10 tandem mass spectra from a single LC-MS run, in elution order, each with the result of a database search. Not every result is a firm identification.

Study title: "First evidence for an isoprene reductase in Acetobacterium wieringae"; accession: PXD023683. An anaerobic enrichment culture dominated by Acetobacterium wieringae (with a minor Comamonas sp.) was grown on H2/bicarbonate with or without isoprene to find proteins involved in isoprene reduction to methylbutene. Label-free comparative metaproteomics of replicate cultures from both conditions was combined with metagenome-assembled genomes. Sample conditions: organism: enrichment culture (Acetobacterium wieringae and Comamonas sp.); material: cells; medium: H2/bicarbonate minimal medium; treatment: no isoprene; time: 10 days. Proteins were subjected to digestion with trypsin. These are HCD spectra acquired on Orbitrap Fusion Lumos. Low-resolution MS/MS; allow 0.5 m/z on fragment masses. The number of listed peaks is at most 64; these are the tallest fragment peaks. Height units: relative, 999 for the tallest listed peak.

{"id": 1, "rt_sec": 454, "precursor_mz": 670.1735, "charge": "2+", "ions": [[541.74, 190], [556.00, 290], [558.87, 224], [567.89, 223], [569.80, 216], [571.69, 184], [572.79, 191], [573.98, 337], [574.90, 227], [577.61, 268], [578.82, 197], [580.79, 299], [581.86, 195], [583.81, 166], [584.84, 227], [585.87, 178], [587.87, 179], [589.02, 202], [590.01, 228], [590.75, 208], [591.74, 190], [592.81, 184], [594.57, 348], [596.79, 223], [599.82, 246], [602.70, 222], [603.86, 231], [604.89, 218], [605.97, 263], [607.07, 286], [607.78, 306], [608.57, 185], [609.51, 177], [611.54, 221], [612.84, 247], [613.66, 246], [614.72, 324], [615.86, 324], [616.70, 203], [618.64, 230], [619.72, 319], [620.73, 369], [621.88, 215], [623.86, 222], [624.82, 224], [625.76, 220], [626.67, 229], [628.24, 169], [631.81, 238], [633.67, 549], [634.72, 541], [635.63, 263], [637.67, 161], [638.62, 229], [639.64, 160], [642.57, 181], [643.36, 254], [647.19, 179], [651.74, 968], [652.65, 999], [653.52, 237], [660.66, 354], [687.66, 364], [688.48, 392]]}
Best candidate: unknown

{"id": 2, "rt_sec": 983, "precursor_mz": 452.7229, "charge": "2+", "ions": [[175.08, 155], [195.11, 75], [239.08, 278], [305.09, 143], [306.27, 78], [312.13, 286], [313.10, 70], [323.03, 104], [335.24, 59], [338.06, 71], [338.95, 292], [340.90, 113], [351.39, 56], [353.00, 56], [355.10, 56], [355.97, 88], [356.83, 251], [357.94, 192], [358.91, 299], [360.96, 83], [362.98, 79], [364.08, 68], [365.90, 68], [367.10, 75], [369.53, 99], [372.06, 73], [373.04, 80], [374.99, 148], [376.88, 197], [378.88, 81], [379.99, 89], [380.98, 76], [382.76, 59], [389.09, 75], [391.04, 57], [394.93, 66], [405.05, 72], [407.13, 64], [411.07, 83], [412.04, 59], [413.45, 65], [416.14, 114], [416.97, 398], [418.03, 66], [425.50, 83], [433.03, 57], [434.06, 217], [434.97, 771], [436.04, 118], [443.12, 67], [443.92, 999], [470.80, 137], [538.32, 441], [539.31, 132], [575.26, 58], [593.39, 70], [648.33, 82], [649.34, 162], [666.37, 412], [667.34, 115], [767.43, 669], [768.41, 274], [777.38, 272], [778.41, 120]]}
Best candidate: HTQPEHR - 65%; alternatively another sequence or form - 35%
Peak labels: 175.08 [y1] | 239.08 [b2] | 312.13 [y2] | 367.10 [b3] | 443.92 [p-H2O(2+)] | 538.32 [y4] | 539.31 [y4 iso1] | 575.26 [b5-H2O] | 593.39 [b5] | 648.33 [y5-H2O] | 649.34 [y5-NH3] | 666.37 [y5] | 667.34 [y5 iso1] | 767.43 [y6] | 768.41 [y6 iso1]

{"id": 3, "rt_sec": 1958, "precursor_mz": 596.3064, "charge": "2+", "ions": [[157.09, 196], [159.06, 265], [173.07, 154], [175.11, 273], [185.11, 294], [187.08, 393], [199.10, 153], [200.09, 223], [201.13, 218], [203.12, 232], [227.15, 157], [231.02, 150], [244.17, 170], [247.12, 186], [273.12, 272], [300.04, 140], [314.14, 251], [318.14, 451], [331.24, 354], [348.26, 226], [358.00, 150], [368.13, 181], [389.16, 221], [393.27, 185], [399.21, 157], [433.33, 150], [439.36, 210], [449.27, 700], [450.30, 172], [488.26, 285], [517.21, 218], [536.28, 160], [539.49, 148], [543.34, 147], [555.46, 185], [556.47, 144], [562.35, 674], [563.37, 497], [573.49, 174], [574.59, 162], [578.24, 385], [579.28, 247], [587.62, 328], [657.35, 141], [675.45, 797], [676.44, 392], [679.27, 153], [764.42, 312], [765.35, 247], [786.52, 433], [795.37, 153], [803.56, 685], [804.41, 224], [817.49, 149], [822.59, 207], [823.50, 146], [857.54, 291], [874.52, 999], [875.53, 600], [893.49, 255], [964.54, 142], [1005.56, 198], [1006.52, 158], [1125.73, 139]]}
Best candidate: DAMAQILTNSK - 95%
Error: +1.4 ppm
Matched intensity: 47%
Peak labels: 159.06 [a2] | 187.08 [b2] | 300.04 [b3-H2O] | 318.14 [b3] | 348.26 [y3] | 389.16 [b4] | 449.27 [y4] | 450.30 [y4 iso1] | 517.21 [b5] | 562.35 [y5] | 587.62 [p-H2O(2+)] | 675.45 [y6] | 676.44 [y6 iso1] | 803.56 [y7] | 804.41 [y7 iso1] | 857.54 [y8-NH3] | 874.52 [y8] | 875.53 [y8 iso1] | 1005.56 [y9] | 1006.52 [y9 iso1]

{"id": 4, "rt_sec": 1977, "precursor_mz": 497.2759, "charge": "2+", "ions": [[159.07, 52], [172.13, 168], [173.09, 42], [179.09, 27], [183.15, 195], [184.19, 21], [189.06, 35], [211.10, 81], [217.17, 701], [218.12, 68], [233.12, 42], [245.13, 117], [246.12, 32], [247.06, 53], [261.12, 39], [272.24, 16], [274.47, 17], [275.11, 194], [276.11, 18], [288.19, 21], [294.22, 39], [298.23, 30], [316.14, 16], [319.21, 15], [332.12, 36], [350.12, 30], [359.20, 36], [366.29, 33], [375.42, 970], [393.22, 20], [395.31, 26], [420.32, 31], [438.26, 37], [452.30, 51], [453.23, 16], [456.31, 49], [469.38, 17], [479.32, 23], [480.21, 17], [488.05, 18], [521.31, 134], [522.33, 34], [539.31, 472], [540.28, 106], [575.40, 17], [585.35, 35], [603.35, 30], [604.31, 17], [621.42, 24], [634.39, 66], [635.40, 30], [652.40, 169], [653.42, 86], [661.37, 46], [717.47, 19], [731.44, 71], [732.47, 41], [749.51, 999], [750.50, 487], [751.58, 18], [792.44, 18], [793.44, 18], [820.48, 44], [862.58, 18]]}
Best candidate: MIPISGTFK - 99%
Error: +0.8 ppm
Matched intensity: 70%
Peak labels: 217.17 [a2] | 245.13 [b2] | 294.22 [y2] | 375.42 [y7(2+)] | 395.31 [y3] | 452.30 [y4] | 453.23 [y4 iso1] | 521.31 [y5-H2O] | 539.31 [y5] | 540.28 [y5 iso1] | 634.39 [y6-H2O] | 652.40 [y6] | 653.42 [y6 iso1] | 731.44 [y7-H2O] | 749.51 [y7] | 750.50 [y7 iso1]

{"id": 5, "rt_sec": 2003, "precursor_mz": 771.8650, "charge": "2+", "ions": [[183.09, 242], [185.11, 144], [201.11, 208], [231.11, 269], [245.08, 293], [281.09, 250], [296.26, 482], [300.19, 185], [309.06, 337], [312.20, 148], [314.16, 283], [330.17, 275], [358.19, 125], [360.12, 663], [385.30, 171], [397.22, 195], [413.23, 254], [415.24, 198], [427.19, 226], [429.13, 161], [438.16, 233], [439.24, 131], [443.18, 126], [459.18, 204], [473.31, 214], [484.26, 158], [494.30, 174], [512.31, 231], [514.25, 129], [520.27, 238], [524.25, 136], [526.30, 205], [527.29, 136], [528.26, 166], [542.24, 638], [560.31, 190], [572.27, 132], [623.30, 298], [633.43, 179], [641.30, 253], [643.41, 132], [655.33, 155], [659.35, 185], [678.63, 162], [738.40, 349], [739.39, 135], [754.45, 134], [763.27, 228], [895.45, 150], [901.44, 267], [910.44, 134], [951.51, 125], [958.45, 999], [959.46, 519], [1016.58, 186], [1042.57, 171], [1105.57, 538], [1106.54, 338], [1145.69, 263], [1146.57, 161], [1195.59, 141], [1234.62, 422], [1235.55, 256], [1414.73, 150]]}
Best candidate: KDEQFDFINQMK - 50%; alternatively another sequence or form - 50%
Peak labels: 473.31 [a4] | 484.26 [b4-NH3] | 520.27 [y4] | 633.43 [y5] | 895.45 [y7] | 910.44 [b7] | 1042.57 [y8] | 1414.73 [y11]

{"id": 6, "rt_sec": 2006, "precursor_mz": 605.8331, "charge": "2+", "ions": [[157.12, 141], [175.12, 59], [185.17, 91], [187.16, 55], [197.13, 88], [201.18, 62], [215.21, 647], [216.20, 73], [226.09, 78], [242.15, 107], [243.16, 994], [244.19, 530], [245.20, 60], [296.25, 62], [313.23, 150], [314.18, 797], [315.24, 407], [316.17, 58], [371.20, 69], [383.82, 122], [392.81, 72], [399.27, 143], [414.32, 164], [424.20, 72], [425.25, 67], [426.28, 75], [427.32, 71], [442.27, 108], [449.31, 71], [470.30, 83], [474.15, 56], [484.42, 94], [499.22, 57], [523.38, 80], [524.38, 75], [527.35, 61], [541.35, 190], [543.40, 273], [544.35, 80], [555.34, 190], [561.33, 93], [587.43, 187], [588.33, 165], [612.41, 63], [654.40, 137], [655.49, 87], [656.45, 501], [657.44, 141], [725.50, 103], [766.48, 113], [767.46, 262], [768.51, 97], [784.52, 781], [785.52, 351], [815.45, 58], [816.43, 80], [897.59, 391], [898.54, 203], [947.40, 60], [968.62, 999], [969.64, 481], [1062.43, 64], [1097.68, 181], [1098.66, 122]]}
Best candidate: no peptide assigned

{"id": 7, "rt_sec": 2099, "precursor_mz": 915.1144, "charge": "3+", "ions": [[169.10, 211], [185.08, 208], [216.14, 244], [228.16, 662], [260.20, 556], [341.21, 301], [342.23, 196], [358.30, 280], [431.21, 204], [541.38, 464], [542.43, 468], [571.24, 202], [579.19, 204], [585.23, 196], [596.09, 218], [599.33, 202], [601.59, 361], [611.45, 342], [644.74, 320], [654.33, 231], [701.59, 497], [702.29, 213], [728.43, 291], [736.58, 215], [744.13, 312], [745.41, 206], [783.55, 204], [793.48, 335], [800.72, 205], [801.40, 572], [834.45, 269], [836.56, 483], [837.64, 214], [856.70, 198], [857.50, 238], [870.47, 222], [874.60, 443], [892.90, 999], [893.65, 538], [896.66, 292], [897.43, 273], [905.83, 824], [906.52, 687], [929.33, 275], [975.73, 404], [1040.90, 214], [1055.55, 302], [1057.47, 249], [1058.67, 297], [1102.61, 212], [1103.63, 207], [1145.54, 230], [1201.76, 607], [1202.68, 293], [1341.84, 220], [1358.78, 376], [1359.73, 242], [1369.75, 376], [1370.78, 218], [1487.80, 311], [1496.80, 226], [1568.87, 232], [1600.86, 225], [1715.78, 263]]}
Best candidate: not identified

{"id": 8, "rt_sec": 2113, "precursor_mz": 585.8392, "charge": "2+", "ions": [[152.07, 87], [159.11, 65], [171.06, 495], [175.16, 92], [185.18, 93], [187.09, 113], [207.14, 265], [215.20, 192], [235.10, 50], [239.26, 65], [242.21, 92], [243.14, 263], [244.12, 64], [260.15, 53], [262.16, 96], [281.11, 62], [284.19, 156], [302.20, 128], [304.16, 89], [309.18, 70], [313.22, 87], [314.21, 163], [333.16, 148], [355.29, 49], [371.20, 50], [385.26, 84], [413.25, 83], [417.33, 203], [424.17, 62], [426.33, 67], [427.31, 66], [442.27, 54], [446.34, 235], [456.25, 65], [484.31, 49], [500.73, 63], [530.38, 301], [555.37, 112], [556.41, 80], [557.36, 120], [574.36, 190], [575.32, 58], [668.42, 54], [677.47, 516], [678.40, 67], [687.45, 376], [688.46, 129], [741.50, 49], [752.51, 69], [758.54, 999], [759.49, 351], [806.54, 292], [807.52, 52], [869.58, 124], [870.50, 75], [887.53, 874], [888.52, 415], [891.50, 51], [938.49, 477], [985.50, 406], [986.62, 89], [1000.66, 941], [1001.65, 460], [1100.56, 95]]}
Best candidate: AVLEALQLADK - 99%
Error: -1.5 ppm
Matched intensity: 55%
Peak labels: 171.06 [b2] | 262.16 [y2] | 284.19 [b3] | 333.16 [y3] | 385.26 [a4] | 413.25 [b4] | 446.34 [y4] | 456.25 [a5] | 484.31 [b5] | 557.36 [y5-NH3] | 574.36 [y5] | 575.32 [y5 iso1] | 687.45 [y6] | 688.46 [y6 iso1] | 741.50 [y7-NH3] | 758.54 [y7] | 759.49 [y7 iso1] | 869.58 [y8-H2O] | 887.53 [y8] | 888.52 [y8 iso1] | 891.50 [b9-H2O] | 1000.66 [y9] | 1001.65 [y9 iso1]

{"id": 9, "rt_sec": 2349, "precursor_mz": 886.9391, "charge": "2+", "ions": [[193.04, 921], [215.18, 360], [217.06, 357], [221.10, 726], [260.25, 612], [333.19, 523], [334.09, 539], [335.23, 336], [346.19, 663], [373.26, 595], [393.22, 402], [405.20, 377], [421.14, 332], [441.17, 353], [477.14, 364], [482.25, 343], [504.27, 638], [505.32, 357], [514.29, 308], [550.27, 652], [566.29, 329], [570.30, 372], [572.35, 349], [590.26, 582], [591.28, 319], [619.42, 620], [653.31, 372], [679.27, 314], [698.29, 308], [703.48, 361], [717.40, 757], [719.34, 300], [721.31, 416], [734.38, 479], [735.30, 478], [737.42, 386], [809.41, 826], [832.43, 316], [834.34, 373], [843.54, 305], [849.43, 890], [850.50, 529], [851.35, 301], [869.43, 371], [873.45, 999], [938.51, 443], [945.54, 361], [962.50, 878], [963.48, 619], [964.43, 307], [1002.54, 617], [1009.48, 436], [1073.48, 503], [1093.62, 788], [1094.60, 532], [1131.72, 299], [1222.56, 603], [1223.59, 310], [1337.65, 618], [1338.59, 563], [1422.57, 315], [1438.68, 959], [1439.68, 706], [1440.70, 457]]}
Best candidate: no reliable match

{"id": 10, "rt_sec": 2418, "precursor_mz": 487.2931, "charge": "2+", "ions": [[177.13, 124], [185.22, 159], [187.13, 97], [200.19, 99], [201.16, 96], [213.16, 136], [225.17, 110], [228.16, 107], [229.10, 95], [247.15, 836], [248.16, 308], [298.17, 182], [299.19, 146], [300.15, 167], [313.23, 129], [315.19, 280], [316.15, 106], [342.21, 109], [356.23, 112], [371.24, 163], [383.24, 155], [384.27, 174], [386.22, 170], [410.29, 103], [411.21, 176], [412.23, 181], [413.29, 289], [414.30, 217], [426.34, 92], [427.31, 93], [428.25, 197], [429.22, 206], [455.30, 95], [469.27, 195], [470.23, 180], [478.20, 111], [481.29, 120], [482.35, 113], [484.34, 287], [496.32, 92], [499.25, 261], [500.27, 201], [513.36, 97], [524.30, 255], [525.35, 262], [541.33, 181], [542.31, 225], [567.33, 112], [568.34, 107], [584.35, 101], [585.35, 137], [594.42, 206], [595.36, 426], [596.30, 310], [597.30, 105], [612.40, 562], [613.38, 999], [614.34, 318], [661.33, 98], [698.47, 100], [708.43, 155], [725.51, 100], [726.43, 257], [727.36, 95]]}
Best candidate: none found